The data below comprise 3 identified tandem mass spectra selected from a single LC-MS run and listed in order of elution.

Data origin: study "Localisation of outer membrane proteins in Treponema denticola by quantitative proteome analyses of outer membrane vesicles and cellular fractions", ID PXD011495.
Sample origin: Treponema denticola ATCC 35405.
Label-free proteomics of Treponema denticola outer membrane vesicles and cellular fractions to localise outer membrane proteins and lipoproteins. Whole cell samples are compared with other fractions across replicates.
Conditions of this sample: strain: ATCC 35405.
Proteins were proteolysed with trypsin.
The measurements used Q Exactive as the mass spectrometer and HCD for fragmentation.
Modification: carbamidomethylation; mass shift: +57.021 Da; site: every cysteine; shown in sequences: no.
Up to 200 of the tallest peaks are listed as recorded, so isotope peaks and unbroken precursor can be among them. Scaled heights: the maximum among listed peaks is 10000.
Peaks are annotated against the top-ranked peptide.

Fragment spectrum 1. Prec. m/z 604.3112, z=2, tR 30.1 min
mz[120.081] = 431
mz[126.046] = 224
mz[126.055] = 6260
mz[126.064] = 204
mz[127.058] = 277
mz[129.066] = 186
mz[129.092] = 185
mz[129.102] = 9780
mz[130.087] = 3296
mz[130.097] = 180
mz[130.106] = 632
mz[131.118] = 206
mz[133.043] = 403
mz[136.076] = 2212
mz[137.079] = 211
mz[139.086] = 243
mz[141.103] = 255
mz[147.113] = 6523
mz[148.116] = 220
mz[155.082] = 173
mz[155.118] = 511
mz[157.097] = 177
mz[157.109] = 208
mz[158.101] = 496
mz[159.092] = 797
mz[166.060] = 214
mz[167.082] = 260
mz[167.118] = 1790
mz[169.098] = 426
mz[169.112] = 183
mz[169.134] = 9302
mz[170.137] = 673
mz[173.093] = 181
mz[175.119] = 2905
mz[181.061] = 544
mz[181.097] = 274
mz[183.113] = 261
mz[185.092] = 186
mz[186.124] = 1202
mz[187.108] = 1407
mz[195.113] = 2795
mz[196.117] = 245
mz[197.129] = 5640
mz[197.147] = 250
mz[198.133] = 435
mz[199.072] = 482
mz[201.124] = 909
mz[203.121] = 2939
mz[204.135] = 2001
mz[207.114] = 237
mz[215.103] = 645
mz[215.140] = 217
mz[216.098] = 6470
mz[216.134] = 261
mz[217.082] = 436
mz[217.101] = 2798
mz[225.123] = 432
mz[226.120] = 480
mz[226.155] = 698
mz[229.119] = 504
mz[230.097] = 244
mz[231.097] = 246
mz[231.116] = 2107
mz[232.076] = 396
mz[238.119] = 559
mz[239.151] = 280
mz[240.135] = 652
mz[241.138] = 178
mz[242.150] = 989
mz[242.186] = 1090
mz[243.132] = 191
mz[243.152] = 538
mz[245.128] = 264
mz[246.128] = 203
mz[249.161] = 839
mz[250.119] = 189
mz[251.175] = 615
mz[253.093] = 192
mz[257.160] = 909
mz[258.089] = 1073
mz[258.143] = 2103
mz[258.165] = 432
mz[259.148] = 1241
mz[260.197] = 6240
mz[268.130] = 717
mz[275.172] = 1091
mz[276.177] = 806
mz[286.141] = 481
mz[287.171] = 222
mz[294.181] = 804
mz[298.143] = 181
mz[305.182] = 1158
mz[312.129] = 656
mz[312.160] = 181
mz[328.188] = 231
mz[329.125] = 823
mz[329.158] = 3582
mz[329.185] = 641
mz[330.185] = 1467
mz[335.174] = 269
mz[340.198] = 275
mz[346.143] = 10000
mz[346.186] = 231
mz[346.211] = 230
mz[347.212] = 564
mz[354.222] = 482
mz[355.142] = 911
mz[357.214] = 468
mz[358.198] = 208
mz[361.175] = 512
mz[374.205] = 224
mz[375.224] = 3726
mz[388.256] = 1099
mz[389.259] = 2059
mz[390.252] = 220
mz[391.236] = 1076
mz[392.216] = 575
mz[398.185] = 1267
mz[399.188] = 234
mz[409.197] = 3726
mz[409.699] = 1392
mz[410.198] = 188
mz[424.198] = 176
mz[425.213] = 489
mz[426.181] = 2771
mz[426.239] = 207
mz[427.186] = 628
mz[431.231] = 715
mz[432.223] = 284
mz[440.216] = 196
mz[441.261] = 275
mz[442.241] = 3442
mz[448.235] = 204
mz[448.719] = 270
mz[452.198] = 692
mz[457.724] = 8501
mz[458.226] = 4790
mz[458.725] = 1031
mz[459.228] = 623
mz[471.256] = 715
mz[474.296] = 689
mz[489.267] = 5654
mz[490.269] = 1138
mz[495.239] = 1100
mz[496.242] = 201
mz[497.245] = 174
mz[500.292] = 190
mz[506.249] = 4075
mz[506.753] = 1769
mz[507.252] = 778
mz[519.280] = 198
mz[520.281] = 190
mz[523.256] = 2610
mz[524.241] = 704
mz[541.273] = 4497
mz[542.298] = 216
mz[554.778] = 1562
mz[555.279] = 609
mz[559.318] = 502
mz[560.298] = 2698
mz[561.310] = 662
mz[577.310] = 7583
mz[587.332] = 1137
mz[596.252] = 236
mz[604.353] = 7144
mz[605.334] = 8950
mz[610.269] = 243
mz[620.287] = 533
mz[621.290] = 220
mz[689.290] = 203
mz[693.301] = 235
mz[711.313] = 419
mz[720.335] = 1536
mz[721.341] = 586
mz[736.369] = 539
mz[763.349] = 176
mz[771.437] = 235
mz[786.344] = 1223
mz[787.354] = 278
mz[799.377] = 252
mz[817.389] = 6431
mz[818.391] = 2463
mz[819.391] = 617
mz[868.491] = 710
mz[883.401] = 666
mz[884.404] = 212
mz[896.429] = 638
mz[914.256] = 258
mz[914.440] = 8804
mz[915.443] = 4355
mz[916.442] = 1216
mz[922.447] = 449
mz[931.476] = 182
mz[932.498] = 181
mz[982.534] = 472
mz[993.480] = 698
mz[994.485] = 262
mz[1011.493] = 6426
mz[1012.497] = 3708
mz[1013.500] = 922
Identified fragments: 129.102 [y1-H2O]; 130.087 [y1-NH3]; 130.106 [y1-H2O 13C]; 133.043 [immonium C(cam)]; 147.113 [y1]; 148.116 [y1 13C]; 169.134 [a2]; 170.137 [a2 13C]; 186.124 [y2-H2O]; 187.108 [y2-NH3]; 197.129 [b2]; 198.133 [b2 13C]; 204.135 [y2]; 268.130 [int PST-H2O]; 286.141 [int PST]; 287.171 [y3-H2O]; 294.181 [b3]; 305.182 [y3]; 329.125 [int PCA]; 355.142 [int PPC]; 374.205 [y4-H2O]; 391.236 [b4]; 392.216 [y4]; 409.197 [y8++]; 409.699 [y8++ 13C]; 410.198 [y8++ 13C2]; 426.181 [int PPCA]; 427.186 [int PPCA 13C]; 448.719 [y9-H2O++]; 452.198 [int PPPC]; 457.724 [y9++]; 458.226 [y9++ 13C]; 458.725 [y9++ 13C2]; 459.228 [y9++ 13C3]; 471.256 [y5-H2O]; 489.267 [y5]; 490.269 [y5 13C]; 506.249 [y10++]; 506.753 [y10++ 13C]; 507.252 [y10++ 13C2]; 542.298 [y6-H2O]; 554.778 [y11++]; 555.279 [y11++ 13C]; 610.269 [int PPCAPS]; 620.287 [int PPPPCA]; 621.290 [int PPPPCA 13C]; 720.335 [y7]; 721.341 [y7 13C]; 799.377 [y8-H2O]; 817.389 [y8]; 818.391 [y8 13C]; 819.391 [y8 13C2]; 896.429 [y9-H2O]; 914.440 [y9]; 915.443 [y9 13C]; 916.442 [y9 13C2]; 993.480 [y10-H2O]; 994.485 [y10-H2O 13C]; 1011.493 [y10]; 1012.497 [y10 13C]; 1013.500 [y10 13C2]
Top hit: VPPPPCAPSTGK - 99%
Elemental formula: C53H86N14O16S | Neutral mass: 1206.608 Da

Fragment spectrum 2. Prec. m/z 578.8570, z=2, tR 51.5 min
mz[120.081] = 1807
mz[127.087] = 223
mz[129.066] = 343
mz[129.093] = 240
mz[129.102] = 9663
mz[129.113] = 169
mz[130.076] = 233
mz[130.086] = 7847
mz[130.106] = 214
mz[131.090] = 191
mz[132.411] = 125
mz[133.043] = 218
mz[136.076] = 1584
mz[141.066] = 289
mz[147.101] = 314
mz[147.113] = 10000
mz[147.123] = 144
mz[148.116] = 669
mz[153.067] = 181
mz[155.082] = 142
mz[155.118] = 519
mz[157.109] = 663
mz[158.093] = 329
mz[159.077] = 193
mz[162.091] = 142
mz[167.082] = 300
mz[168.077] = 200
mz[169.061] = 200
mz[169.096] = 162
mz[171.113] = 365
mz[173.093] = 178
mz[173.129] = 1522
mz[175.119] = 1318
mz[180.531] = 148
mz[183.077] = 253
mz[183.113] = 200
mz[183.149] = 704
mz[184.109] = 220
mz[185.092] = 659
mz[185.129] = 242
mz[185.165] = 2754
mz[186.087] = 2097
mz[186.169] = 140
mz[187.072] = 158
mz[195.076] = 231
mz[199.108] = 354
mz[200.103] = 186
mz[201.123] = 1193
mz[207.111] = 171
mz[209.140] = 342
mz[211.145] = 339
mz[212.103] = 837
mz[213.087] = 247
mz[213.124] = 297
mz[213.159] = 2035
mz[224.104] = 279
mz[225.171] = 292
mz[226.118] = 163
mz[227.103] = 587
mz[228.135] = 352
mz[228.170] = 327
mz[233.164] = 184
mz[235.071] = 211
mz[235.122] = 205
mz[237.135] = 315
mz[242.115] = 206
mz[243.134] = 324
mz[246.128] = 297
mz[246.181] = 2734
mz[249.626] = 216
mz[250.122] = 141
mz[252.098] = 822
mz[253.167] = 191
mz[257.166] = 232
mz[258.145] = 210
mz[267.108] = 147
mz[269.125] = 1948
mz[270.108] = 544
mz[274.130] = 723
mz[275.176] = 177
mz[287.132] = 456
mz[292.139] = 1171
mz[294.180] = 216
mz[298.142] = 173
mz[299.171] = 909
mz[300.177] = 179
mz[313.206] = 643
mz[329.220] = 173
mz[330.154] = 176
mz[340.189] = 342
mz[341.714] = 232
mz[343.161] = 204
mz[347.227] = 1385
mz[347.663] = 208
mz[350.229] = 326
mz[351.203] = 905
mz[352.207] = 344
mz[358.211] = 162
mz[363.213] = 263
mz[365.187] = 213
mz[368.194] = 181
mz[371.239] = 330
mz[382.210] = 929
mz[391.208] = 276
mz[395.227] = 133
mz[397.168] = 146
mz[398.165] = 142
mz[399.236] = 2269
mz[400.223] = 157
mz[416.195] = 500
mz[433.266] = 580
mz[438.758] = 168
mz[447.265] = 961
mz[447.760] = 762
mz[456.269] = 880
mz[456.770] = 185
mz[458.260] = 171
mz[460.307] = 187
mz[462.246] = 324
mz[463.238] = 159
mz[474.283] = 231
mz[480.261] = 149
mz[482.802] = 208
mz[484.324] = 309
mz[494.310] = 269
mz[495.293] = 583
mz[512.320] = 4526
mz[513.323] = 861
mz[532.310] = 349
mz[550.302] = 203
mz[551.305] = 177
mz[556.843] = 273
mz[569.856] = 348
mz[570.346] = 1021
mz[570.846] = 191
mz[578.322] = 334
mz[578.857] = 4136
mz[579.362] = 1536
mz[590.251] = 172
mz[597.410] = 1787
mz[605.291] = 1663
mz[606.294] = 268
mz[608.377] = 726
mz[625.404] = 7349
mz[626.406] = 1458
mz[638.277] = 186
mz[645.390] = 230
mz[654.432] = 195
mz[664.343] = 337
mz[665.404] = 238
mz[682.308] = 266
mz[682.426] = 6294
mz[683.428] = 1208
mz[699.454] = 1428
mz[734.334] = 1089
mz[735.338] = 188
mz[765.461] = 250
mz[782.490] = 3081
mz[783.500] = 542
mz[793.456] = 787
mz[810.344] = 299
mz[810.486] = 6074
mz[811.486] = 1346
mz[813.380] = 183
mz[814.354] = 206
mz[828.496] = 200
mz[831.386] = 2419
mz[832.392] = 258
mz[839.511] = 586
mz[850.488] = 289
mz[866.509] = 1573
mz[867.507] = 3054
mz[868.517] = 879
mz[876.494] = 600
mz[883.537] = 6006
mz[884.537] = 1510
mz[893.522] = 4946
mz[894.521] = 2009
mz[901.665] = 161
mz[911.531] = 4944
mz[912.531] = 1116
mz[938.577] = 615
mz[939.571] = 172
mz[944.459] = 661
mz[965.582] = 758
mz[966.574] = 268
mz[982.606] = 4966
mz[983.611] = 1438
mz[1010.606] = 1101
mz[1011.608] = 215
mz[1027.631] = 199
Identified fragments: 129.102 [y1-H2O]; 129.113 [a1]; 130.086 [y1-NH3]; 131.090 [y1-NH3 13C]; 147.113 [y1]; 148.116 [y1 13C]; 158.093 [int GQ-CO]; 171.113 [int LG]; 173.129 [int TV-CO]; 183.113 [int TV-H2O]; 186.087 [int GQ]; 201.123 [int TV]; 228.170 [y2-H2O]; 243.134 [int IE]; 246.181 [y2]; 253.167 [b2-NH3]; 258.145 [y5-NH3++]; 299.171 [int LGQ]; 300.177 [int LGQ 13C]; 313.206 [b5++]; 329.220 [y3-H2O]; 341.714 [b6++]; 347.227 [y3]; 371.239 [a3]; 382.210 [b3-NH3]; 399.236 [b3]; 447.265 [b8-H2O++]; 447.760 [b8-NH3++]; 456.269 [b8++]; 456.770 [b8++ 13C]; 458.260 [y4-NH3]; 484.324 [a4]; 494.310 [b4-H2O]; 495.293 [b4-NH3]; 512.320 [b4]; 513.323 [b4 13C]; 532.310 [y5]; 569.856 [prec-H2O++]; 570.346 [prec-NH3++]; 570.846 [prec-NH3++ 13C]; 578.857 [prec++]; 579.362 [prec++ 13C]; 597.410 [a5]; 608.377 [b5-NH3]; 625.404 [b5]; 626.406 [b5 13C]; 645.390 [y6]; 654.432 [a6]; 665.404 [b6-NH3]; 682.426 [b6]; 683.428 [b6 13C]; 782.490 [a7]; 783.500 [a7 13C]; 793.456 [b7-NH3]; 810.486 [b7]; 811.486 [b7 13C]; 883.537 [a8]; 884.537 [a8 13C]; 893.522 [b8-H2O]; 894.521 [b8-H2O 13C]; 911.531 [b8]; 912.531 [b8 13C]; 982.606 [a9]; 983.611 [a9 13C]; 1010.606 [b9]; 1011.608 [b9 13C]
Top hit: RIEILGQTVK - 99%
Elemental formula: C51H93N15O15 | Neutral mass: 1155.699 Da

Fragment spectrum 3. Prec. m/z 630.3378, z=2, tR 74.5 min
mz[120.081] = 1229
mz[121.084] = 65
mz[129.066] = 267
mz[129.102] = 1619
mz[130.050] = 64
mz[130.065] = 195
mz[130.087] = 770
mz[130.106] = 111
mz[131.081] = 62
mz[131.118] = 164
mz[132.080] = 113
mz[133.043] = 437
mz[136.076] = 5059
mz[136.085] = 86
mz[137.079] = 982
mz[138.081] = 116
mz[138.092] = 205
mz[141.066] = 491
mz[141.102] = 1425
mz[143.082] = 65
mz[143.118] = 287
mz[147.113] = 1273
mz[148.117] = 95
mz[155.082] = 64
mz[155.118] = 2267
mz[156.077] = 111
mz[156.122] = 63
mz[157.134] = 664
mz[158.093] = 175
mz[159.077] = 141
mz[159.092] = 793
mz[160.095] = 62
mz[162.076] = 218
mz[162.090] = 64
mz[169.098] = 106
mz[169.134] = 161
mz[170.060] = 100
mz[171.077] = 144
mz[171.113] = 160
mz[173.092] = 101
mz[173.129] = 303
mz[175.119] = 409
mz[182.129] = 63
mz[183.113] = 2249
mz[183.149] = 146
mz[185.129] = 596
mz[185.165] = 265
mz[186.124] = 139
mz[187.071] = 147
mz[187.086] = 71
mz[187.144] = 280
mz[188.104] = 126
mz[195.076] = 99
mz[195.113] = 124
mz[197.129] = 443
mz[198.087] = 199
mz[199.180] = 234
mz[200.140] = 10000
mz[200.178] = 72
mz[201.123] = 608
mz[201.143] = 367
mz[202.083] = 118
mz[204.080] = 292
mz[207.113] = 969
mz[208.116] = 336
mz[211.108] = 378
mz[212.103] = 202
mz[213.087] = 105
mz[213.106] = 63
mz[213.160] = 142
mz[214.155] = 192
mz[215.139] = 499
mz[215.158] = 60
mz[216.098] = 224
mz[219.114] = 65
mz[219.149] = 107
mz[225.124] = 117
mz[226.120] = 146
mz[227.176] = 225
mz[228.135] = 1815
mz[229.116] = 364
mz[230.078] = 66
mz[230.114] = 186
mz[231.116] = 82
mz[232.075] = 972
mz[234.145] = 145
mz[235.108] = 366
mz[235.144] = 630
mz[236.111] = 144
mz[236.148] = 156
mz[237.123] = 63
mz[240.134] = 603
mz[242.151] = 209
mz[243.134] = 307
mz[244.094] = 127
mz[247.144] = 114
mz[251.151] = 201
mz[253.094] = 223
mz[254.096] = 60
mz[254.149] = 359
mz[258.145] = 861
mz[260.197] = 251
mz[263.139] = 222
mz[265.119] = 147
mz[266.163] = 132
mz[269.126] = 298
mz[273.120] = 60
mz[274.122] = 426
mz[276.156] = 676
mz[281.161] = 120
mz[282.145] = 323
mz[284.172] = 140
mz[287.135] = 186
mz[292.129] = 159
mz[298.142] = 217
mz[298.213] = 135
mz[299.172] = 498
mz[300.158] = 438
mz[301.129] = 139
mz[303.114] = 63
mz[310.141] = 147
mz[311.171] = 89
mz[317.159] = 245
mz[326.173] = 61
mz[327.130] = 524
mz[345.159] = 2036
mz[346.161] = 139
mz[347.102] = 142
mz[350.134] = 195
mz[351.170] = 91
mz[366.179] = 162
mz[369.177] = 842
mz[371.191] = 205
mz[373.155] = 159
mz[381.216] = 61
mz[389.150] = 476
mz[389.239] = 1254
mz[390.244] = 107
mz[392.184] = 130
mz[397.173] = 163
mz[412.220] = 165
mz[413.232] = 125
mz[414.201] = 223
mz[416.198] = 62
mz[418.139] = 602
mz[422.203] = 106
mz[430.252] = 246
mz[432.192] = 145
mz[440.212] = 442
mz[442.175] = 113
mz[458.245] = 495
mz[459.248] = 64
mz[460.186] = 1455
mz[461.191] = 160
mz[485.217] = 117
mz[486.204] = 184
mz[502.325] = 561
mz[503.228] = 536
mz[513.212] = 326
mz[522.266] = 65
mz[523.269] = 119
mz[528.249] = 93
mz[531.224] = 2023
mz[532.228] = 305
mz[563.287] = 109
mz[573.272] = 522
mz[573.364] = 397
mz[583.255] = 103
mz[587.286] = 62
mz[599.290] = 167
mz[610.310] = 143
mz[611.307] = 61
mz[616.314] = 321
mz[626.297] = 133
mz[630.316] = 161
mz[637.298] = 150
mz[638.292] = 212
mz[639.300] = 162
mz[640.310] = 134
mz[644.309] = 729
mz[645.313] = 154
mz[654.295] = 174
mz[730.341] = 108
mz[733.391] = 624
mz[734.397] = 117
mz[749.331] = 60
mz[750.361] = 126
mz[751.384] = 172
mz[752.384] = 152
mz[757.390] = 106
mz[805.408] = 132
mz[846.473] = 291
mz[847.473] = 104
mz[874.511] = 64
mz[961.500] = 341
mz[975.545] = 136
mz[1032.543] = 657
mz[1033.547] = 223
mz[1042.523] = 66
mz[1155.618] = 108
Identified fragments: 129.102 [y1-H2O]; 130.087 [y1-NH3]; 133.043 [immonium C(cam)]; 147.113 [y1]; 148.117 [y1 13C]; 200.140 [a2]; 201.143 [a2 13C]; 211.108 [b2-NH3]; 228.135 [b2]; 258.145 [y2-H2O]; 276.156 [y2]; 281.161 [b3-H2O]; 282.145 [b3-NH3]; 298.213 [int AII]; 299.172 [b3]; 300.158 [int IAD]; 345.159 [int ICA]; 346.161 [int ICA 13C]; 389.150 [int DIC]; 389.239 [y3]; 390.244 [y3 13C]; 397.173 [b4-NH3]; 414.201 [b4]; 458.245 [int ICAI]; 459.248 [int ICAI 13C]; 460.186 [int ADIC]; 461.191 [int ADIC 13C]; 502.325 [y4]; 573.364 [y5]; 733.391 [y6]; 734.397 [y6 13C]; 846.473 [y7]; 847.473 [y7 13C]; 961.500 [y8]; 1032.543 [y9]; 1033.547 [y9 13C]
Top hit: NIADICAIIEK - 99%
Elemental formula: C54H94N14O18S | Neutral mass: 1258.661 Da